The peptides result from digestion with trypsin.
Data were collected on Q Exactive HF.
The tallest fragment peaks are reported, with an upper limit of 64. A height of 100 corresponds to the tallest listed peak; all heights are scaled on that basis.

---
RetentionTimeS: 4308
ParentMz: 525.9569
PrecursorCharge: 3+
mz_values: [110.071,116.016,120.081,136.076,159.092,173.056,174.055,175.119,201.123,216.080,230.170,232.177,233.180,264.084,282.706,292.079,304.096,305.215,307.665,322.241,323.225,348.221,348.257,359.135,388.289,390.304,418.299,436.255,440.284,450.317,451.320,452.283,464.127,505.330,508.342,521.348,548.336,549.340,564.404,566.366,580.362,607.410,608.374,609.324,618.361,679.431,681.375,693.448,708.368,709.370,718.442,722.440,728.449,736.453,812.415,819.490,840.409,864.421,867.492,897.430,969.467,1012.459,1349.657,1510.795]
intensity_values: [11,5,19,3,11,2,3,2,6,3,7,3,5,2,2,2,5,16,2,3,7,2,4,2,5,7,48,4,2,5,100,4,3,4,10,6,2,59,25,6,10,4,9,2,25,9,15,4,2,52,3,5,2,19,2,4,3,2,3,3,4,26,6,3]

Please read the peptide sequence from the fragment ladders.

The precursor has m/z 525.9569 and charge 3+, which gives a neutral mass of 1574.849 Da.

y ladder, starting at 19.018 for water plus a proton, read from the C-terminus:
y1 451.320: +432.302 = K(+304.21)
y2 564.404: +113.084 = L/I
y3 679.431: +115.027 = D
y4 736.453: +57.022 = G
y5 867.492: +131.039 = M
MH+ exceeds the last y ion by 708.36, corresponding to a gap (residues unknown)

b series from the N-terminal end, starting value H+ (1.007):
b1 418.299: +417.292 = L/I with the terminal +304.21
b2 549.340: +131.041 = M
b3 709.370: +160.030 = C(+57.02)
b4 840.409: +131.039 = M
b5 897.430: +57.021 = G
b6 1012.459: +115.029 = D
Subtract the last b ion from the whole peptide (MH+, less water): 545.39 = a gap that fits K(+304.21) + L/I (order open)

So the match is [TMTpro]-LMC[Carbamidomethyl]MGDIK[TMTpro], and its mass works out to 1574.848 Da. Caveat: nothing in these steps tells L from I.

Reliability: secure, 99%
Ions assigned: 451.320 is y1 | 549.340 is b2 | 709.370 is b3 | 418.299 is b1 | 1012.459 is b6 | 564.404 is y2 | 736.453 is y4 | 305.215 is cleaved tag | 681.375 is a3 | 679.431 is y3 | 390.304 is a1 | 521.348 is a2 | 304.096 is internal-MGD | 718.442 is y4-H2O | 867.492 is y5 | 840.409 is b4 | 897.430 is b5 | 464.127 is internal-C[Carbamidomethyl]MGD | 173.056 is internal-GD | 264.084 is internal-MC[Carbamidomethyl]-CO | 282.706 is y2²⁺ | 292.079 is internal-MC[Carbamidomethyl] | 812.415 is a4